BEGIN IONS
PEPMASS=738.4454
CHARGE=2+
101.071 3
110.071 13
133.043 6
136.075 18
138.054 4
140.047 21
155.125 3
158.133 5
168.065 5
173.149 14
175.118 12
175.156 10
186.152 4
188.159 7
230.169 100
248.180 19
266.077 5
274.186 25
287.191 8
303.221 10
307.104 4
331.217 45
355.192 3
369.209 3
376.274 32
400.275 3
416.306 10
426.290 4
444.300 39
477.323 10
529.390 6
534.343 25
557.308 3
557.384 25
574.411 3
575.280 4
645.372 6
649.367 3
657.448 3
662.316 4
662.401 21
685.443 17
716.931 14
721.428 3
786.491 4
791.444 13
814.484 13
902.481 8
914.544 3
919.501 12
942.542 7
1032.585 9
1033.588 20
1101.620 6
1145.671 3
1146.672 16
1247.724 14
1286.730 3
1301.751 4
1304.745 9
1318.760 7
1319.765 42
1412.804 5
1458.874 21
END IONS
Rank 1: (tmt)-TLLQEQGTK(tmt), confident, 99%
Elemental formula: C59[13C]8H116N14[15N]2O20
Calculated mass: 1474.8761 Da
Precursor mass error: +0.1 ppm
Share of listed intensity explained: 54%
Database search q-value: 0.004
Observed mass: 1474.876 Da
Cleavage: one end was not made by the enzyme
Peak labels:
101.071 → imm. Q
230.169 → cleaved tag
303.221 → a1
331.217 → b1
376.274 → y1
416.306 → a2
426.290 → b2-H2O
444.300 → b2
477.323 → y2
529.390 → a3
534.343 → y3
557.384 → b3
645.372 → y4-NH3
657.448 → a4
662.401 → y4
685.443 → b4
786.491 → a5
791.444 → y5
814.484 → b5
902.481 → y6-NH3
914.544 → a6
919.501 → y6
942.542 → b6
1032.585 → y7
1145.671 → y8

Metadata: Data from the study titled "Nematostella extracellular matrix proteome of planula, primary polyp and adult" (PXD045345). Material from Nematostella vectensis was analysed. Experimental condition: material: decellularized mesoglea (extracellular matrix). The protease used was trypsin. The mass spectrometer was Q Exactive.